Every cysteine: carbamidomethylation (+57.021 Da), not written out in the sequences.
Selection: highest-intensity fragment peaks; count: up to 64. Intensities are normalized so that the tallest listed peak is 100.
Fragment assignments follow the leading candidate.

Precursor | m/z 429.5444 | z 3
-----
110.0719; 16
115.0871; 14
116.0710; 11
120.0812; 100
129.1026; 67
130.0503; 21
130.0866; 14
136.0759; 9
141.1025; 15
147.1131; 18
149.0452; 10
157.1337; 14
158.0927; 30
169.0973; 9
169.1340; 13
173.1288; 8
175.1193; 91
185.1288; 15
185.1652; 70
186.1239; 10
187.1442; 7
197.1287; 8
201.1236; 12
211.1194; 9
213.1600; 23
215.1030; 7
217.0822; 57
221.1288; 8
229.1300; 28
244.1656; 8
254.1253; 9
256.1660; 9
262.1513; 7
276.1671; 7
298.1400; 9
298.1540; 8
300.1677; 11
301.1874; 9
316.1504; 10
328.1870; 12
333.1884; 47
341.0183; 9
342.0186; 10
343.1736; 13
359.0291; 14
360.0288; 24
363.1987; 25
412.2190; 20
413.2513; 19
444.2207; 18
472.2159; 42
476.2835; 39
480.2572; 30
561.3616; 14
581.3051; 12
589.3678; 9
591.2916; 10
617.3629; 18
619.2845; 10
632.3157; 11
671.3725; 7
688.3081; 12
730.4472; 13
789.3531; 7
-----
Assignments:
* 175.1193 = y1
* 276.1671 = y2
* 333.1884 = y3
* 480.2572 = y4
* 581.3051 = y5
* 343.1736 = b3
* 472.2159 = b4
* 619.2845 = b5
* 158.0927 = y1-NH3
* 211.1194 = b2-NH3
* 688.3081 = b6-H2O
* 789.3531 = b7-H2O
* 444.2207 = a4
* 591.2916 = a5
* 120.0812 = imm. F
Peptide candidates:
  ARDEFSTFGTR, probability 0.99
PTMs: none; Precursor mass error: +4.9 ppm; Share of listed intensity explained: 35%; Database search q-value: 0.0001; Protein: Calcium homeostasis endoplasmic reticulum protein (Cherp, Q8CGZ0); Location: 920-930; Species: Mus musculus; Measured neutral mass: 1285.611 Da; Stretches of unproven order: A1-D3

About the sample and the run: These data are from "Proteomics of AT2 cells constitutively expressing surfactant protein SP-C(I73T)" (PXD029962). This sample is of Mus musculus origin. Sample conditions: strain: C57BL/6J; material: isolated lung alveolar type 2 cells; genotype: wild type (WT/CreERT). The proteins had been digested by trypsin. Fragmentation was carried out by HCD, with Q Exactive HF as the instrument.